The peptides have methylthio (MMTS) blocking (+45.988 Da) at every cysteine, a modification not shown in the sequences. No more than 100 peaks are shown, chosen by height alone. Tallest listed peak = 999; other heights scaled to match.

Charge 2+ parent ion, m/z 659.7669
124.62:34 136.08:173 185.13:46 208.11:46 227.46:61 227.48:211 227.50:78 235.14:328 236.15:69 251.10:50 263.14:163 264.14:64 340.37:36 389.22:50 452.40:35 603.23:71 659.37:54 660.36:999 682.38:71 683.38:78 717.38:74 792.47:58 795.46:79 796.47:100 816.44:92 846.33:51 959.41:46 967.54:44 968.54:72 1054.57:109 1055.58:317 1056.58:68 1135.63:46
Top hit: LPCICTYNGDK
Posterior probability: 90%
Modified residues: only the fixed ones | Formula: C54H87N13O17S4 | Organism: Homo sapiens | Precursor neutral mass: 1317.519 Da | Stretches of unproven order: P2-C3, C5-K11
Peak assignments:
m/z 136.08: imm. Y
m/z 603.23: y10^2+
m/z 846.33: y7
m/z 959.41: y8

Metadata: Organism: Homo sapiens. The study introduces a peroxisome-targeted 3XHA epitope tag (PEROXO-Tag) and an anti-HA immunoprecipitation workflow for rapid isolation of peroxisomes from HEK293T cells, characterised by proteomics. Conditions of this sample: strain: HEK293T; material: whole-cell lysate; extract: none (whole-cell digest); pool: Control-PEROXO and HA-PEROXO cells combined, high pH fractionated. The peptides come from proteins digested with trypsin. Spectrometer: Q Exactive HF-X.